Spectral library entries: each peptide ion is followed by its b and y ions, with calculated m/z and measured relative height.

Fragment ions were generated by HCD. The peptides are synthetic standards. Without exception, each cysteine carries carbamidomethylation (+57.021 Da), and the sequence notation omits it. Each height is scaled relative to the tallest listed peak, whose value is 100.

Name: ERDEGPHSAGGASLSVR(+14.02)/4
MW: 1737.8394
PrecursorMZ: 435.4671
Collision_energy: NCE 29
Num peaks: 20
188.121 1 y(3)(2+)
189.135 18 y(1)
244.663 4 y(4)(2+)
288.203 14 y(2)
375.235 100 y(3)
401.178 4 b(3)
411.180 14 b(7)(2+)
417.850 1 b(13)(3+)
454.696 21 b(8)(2+)
488.319 19 y(4)
490.215 9 b(9)(2+)
518.726 19 b(10)(2+)
530.221 3 b(4)
547.237 74 b(11)(2+)
575.351 8 y(5)
582.755 32 b(12)(2+)
587.242 4 b(5)
626.271 18 b(13)(2+)
684.295 1 b(6)
821.354 5 b(7)

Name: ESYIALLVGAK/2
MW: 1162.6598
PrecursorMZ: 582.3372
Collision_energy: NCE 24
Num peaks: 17
147.113 2 y(1)
217.082 7 b(2)
218.150 2 y(2)
275.171 11 y(3)
374.240 12 y(4)
380.145 10 b(3)
392.768 3 y(8)(2+)
474.300 7 y(9)(2+)
487.324 23 y(5)
493.229 4 b(4)
564.266 3 b(5)
600.408 35 y(6)
671.445 100 y(7)
677.350 1 b(6)
784.529 30 y(8)
947.592 13 y(9)
1034.625 3 y(10)

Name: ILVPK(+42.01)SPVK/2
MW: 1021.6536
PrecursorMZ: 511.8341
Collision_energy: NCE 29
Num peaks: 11
147.113 4 y(1)
227.175 75 b(2)
326.244 7 b(3)
343.234 4 y(3)
349.216 28 y(6)(2+)
398.750 15 y(7)(2+)
430.266 4 y(4)
600.372 3 y(5)
697.424 100 y(6)
796.493 36 y(7)
909.577 6 y(8)

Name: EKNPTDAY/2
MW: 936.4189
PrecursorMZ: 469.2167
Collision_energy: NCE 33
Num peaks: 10
182.081 100 y(1)
253.118 16 y(2)
258.145 5 b(2)
372.188 13 b(3)
469.241 2 b(4)
566.246 4 y(5)
570.288 2 b(5)
685.315 8 b(6)
756.352 7 b(7)
808.384 1 y(7)

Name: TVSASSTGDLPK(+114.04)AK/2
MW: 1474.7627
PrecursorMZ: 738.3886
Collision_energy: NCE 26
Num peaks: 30
147.113 11 y(1)
201.123 61 b(2)
218.150 11 y(2)
288.155 27 b(3)
359.193 12 b(4)
446.225 13 b(5)
460.288 5 y(3)
472.264 3 y(8)(2+)
515.780 3 y(9)(2+)
533.257 4 b(6)
557.341 100 y(4)
559.296 21 y(10)(2+)
594.815 12 y(11)(2+)
629.817 10 b(12)(2+)
634.304 3 b(7)
638.331 91 y(12)(2+)
670.425 38 y(5)
687.865 4 y(13)(2+)
691.326 2 b(8)
785.452 21 y(6)
806.353 11 b(9)
842.473 84 y(7)
919.437 9 b(10)
943.521 62 y(8)
1030.553 70 y(9)
1117.585 79 y(10)
1188.622 23 y(11)
1258.627 6 b(12)
1275.654 76 y(12)
1329.664 4 b(13)

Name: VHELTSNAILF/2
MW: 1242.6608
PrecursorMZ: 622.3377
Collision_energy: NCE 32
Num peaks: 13
166.086 25 y(1)
237.135 8 b(2)
279.170 32 y(2)
366.177 11 b(3)
391.196 7 b(7)(2+)
426.714 14 b(8)(2+)
479.261 9 b(4)
580.309 7 b(5)
667.341 5 b(6)
781.384 23 b(7)
852.421 100 b(8)
965.505 35 b(9)
1078.589 2 b(10)

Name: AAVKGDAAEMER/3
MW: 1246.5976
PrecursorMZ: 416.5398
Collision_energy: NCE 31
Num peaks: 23
143.081 20 b(2)
175.119 58 y(1)
218.105 3 y(3)(2+)
242.150 4 b(3)
271.650 1 b(6)(2+)
304.162 35 y(2)
307.169 1 b(7)(2+)
370.245 2 b(4)
427.266 2 b(5)
435.202 100 y(3)
503.735 25 y(9)(2+)
542.293 30 b(6)
553.269 4 y(10)(2+)
564.245 93 y(4)
588.788 3 y(11)(2+)
613.330 52 b(7)
635.282 17 y(5)
684.367 12 b(8)
706.319 11 y(6)
813.410 2 b(9)
821.346 3 y(7)
878.367 32 y(8)
1006.462 4 y(9)

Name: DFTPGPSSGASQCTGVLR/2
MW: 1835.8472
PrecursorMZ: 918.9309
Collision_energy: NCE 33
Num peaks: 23
175.119 10 y(1)
263.103 16 b(2)
288.203 6 y(2)
364.150 6 b(3)
387.271 1 y(3)
444.293 6 y(4)
545.341 5 y(5)
568.280 2 y(11)(2+)
611.796 2 y(12)(2+)
660.322 36 y(13)(2+)
688.833 15 y(14)(2+)
705.371 10 y(6)
737.359 100 y(15)(2+)
787.883 9 y(16)(2+)
833.430 8 y(7)
920.462 21 y(8)
991.499 9 y(9)
1048.520 24 y(10)
1135.552 18 y(11)
1222.584 9 y(12)
1319.637 10 y(13)
1376.659 8 y(14)
1473.711 8 y(15)

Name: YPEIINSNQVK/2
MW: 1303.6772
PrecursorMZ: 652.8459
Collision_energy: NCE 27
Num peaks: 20
147.113 9 y(1)
246.181 5 y(2)
261.123 19 b(2)
374.240 2 y(3)
390.166 28 b(3)
488.283 4 y(4)
503.250 15 b(4)
522.788 1 y(9)(2+)
571.314 100 y(10)(2+)
575.315 11 y(5)
616.334 7 b(5)
689.358 33 y(6)
730.377 2 b(6)
802.442 48 y(7)
915.526 27 y(8)
931.452 1 b(8)
1044.568 30 y(9)
1059.510 3 b(9)
1141.621 7 y(10)
1158.579 2 b(10)

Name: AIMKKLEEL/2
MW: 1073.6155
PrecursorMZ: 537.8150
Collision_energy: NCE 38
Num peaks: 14
132.102 65 y(1)
185.128 90 b(2)
261.145 16 y(2)
316.169 5 b(3)
390.187 5 y(3)
445.754 24 y(7)(2+)
472.268 8 b(8)(2+)
572.359 10 b(5)
631.366 100 y(5)
685.443 16 b(6)
814.486 15 b(7)
890.502 92 y(7)
943.528 3 b(8)
1003.586 3 y(8)

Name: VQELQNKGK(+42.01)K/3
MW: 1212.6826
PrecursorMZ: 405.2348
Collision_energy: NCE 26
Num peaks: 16
147.113 14 y(1)
228.134 24 b(2)
308.692 2 y(5)(2+)
317.218 7 y(2)
357.177 3 b(3)
372.722 9 y(6)(2+)
374.240 23 y(3)
429.264 33 y(7)(2+)
470.261 2 b(4)
493.785 100 y(8)(2+)
502.335 10 y(4)
557.814 54 y(9)(2+)
616.378 25 y(5)
744.436 12 y(6)
840.457 3 b(7)
857.520 10 y(7)

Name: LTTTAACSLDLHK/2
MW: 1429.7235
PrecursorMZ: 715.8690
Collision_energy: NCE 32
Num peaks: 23
147.113 8 y(1)
215.139 32 b(2)
284.172 34 y(2)
397.256 27 y(3)
417.234 2 b(4)
436.718 4 y(7)(2+)
472.237 6 y(8)(2+)
488.271 2 b(5)
507.755 16 y(9)(2+)
512.283 20 y(4)
558.279 14 y(10)(2+)
559.309 3 b(6)
608.803 21 y(11)(2+)
625.367 7 y(5)
659.327 9 y(12)(2+)
712.399 31 y(6)
872.429 60 y(7)
943.467 100 y(8)
1014.504 67 y(9)
1115.551 41 y(10)
1216.599 42 y(11)
1284.625 3 b(12)
1317.647 8 y(12)

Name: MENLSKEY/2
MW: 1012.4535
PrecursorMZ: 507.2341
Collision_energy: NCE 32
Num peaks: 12
182.081 48 y(1)
261.090 100 b(2)
311.124 8 y(2)
375.133 55 b(3)
439.219 52 y(3)
488.217 5 b(4)
526.251 79 y(4)
575.249 5 b(5)
639.335 27 y(5)
753.378 70 y(6)
832.387 12 b(7)
882.420 37 y(7)

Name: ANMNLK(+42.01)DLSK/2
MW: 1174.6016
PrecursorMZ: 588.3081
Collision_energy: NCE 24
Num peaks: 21
147.113 13 y(1)
186.087 95 b(2)
234.145 30 y(2)
317.128 19 b(3)
347.229 13 y(3)
373.226 1 y(6)(2+)
430.248 3 y(7)(2+)
431.171 13 b(4)
462.256 43 y(4)
495.768 61 y(8)(2+)
544.255 21 b(5)
552.790 23 y(9)(2+)
632.361 92 y(5)
714.360 7 b(6)
745.445 58 y(6)
829.387 3 b(7)
859.488 100 y(7)
942.471 4 b(8)
990.529 77 y(8)
1029.503 3 b(9)
1104.572 1 y(9)